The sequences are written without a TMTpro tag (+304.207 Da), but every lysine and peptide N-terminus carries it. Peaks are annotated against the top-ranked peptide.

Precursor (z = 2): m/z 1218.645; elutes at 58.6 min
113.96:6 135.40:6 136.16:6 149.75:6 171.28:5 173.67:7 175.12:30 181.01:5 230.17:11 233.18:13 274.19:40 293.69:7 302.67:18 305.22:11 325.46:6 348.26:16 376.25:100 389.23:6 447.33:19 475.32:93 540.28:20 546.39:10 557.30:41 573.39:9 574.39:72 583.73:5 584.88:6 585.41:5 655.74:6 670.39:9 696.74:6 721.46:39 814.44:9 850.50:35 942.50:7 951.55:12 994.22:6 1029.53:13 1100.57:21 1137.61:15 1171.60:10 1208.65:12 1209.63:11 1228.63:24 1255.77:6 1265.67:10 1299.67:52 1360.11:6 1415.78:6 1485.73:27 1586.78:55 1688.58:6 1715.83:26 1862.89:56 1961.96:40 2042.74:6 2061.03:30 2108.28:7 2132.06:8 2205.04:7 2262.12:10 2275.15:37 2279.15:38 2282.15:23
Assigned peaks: 376.25 -> b1, 475.32 -> b2, 574.39 -> b3, 1862.89 -> y20, 1586.78 -> y18, 1299.67 -> y15, 557.30 -> y5, 274.19 -> y2, 1961.96 -> y21, 721.46 -> b4, 850.50 -> b5, 2061.03 -> y22, 175.12 -> y1, 1485.73 -> y17, 1715.83 -> y19, 1228.63 -> y14, 1100.57 -> y12, 540.28 -> y5-NH3, 447.33 -> a2, 348.26 -> a1, 1137.61 -> b8, 1029.53 -> y11, 1208.65 -> b9, 951.55 -> b6, 305.22 -> whole tag, 1209.63 -> precursor-H2O^2, 1265.67 -> b10, 1171.60 -> y13, 546.39 -> a3, 670.39 -> y6, 814.44 -> y8, 942.50 -> y10
Candidate sequences:
  AVVFETGEAGAASGAGSLPGEVR [almost certain, 99%]
Modifications: only the fixed ones | Calculated mass: 2435.2617 Da | Matched intensity: 76% | Cleavages seen: 17 of 22 | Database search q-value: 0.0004 | From protein: Microtubule-associated protein 1A (Map1a, Q9QYR6) | Location: 1090-1112 | Taxon: Mus musculus | Precursor neutral mass: 2435.275 Da

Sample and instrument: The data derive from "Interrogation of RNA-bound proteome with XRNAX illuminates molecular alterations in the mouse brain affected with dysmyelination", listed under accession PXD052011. The sample was sourced from Mus musculus. Sample conditions: material: whole brain. Proteins were digested with trypsin. Fragment spectra were generated by HCD and measured on Q Exactive HF-X.